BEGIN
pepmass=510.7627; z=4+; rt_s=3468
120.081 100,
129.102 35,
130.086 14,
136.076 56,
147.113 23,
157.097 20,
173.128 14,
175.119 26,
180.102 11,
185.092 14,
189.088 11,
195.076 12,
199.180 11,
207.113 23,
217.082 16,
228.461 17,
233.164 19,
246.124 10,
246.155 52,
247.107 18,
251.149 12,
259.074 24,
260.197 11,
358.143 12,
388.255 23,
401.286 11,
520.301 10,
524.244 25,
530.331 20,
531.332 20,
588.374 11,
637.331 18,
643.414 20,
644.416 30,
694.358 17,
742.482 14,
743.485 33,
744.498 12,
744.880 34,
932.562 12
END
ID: QYFITAGLRDTHIYDAR
Assignment confidence: 90%
Modifications: none; Elemental formula: C92H138N26O27; Error: -0.4 ppm; Matched intensity: 38%; Bonds covered: 6 of 16; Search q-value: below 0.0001; Protein match: WD repeat-containing protein 76 (WDR76, Q9H967); Location: 462-478; Species: Homo sapiens; Measured neutral mass: 2039.022 Da; Residues the ladder does not order: Q1-I4, A6-H12, Y14-D15
Assignments:
175.119 → y1+
246.155 → y2+
524.244 → y4+
637.331 → y5+
694.358 → y12++
744.880 → y13++
120.081 → imm. F
136.076 → imm. Y

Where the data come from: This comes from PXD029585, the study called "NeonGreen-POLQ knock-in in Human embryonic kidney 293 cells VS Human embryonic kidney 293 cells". Organism(s): Homo sapiens. Digestion was done with trypsin. These are HCD spectra acquired on Orbitrap Exploris 480.